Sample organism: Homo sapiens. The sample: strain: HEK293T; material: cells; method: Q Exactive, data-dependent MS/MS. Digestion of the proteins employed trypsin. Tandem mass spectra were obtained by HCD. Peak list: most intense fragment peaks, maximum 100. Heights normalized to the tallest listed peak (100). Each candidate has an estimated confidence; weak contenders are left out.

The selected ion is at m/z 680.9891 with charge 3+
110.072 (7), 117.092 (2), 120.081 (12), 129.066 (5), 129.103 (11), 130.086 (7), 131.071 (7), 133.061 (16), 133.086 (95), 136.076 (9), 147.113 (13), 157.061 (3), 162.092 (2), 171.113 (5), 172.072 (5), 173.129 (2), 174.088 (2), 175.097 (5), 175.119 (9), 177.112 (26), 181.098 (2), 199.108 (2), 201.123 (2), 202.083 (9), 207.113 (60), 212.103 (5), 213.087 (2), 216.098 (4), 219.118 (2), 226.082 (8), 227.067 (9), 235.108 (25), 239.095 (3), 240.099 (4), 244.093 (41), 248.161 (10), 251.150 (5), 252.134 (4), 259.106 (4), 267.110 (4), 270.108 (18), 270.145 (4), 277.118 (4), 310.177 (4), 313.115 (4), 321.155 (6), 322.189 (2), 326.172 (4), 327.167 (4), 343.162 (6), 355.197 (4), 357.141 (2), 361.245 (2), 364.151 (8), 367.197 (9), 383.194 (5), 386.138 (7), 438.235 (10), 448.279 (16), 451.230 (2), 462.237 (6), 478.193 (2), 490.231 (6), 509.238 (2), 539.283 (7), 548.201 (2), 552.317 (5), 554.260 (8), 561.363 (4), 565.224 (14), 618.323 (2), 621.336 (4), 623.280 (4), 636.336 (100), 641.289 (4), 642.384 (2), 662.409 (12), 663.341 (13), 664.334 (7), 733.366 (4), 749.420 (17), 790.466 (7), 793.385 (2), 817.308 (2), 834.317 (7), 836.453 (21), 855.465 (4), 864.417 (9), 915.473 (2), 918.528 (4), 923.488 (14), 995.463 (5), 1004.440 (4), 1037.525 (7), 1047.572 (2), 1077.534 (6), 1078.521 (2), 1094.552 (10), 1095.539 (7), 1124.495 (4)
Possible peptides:
- SFENSPGDLGNSSLPTAGYK (prob. 99%)
Modified residues: none
Calculated monoisotopic mass: 2039.9436 Da
Mass error: +0.9 ppm
Protein match: Protein AF-10 (MLLT10, P55197)
Location: 432-451
Organism: Homo sapiens
Order not shown by the fragments: S1-F2, P6-L9
Fragment assignments: imm(F) at 120.081; AG internal at 129.066; y1-H2O at 129.103; y1-NH3 at 130.086; imm(Y) at 136.076; y1 at 147.113; LG internal at 171.113; GN internal at 172.072; SL-CO internal at 173.129; NS-CO internal at 174.088; PT-H2O internal at 181.098; PT internal at 199.108; SL internal at 201.123; NS internal at 202.083; a2 at 207.113; EN-CO internal at 216.098; EN-H2O internal at 226.082; b2 at 235.108; EN internal at 244.093; GNS internal at 259.106; PGD internal at 270.108; y5++ at 270.145; FE internal at 277.118; y2 at 310.177; PTAG internal at 327.167; GDLG internal at 343.162; SPGD internal at 357.141; b3 at 364.151; y3 at 367.197; PGDL internal at 383.194; y4 at 438.235; b4 at 478.193; PTAGY internal at 490.231; y5 at 539.283; b5-NH3 at 548.201; PGDLGN internal at 554.260; b5 at 565.224; y6-H2O at 618.323; y6 at 636.336; y7 at 749.420; b8-NH3 at 817.308; y8 at 836.453; y9 at 923.488; b10 at 1004.440; y10 at 1037.525; y11 at 1094.552